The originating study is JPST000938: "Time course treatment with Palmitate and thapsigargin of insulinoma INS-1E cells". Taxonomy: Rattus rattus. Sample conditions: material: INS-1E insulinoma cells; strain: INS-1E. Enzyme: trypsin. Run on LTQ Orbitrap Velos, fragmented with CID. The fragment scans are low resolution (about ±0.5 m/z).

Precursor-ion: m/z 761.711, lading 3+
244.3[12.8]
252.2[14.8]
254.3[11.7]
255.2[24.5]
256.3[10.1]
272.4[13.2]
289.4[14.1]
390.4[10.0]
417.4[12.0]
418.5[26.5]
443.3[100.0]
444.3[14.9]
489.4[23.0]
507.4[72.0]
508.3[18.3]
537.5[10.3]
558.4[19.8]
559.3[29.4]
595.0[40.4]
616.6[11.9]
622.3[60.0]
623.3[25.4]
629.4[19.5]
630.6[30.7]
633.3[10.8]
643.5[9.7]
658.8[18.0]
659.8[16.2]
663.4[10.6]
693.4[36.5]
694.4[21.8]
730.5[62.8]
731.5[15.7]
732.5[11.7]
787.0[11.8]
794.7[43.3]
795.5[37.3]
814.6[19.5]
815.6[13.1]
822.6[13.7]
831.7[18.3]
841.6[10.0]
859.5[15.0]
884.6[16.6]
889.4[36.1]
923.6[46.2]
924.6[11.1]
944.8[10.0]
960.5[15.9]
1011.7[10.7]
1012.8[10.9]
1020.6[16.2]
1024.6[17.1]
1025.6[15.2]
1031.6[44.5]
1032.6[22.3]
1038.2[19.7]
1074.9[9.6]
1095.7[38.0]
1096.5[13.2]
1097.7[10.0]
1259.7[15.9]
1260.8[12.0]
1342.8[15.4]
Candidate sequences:
#1 [iTRAQ8plex]-LQRELEDATETADAM[Oxidation]NR | 99%
Calculated monoisotopic mass: 2282.1115 Da; Intensity explained: 46%; Protein: Myosin-9 (Myh9, Q62812); Location: 1897-1913; Stretches of unproven order: Q2-L5, A14-M15, N16-R17
Fragment annotation: {"254.3": "y4 2+", "289.4": "y2", "390.4": "a1", "418.5": "b1", "489.4": "y4-H2O", "507.4": "y4", "508.3": "y4 isotope", "537.5": "b6 2+", "595.0": "b7 2+", "622.3": "y5", "623.3": "y5 isotope", "630.6": "b8 2+", "693.4": "y6", "794.7": "y7", "814.6": "b4-NH3", "815.6": "b4-NH3 isotope", "822.6": "b12-H2O 2+", "831.7": "b4 or b12 2+", "889.4": "b13 2+", "923.6": "y8", "944.8": "b5", "1024.6": "y9", "1095.7": "y10", "1259.7": "b8", "1260.8": "b8 isotope"}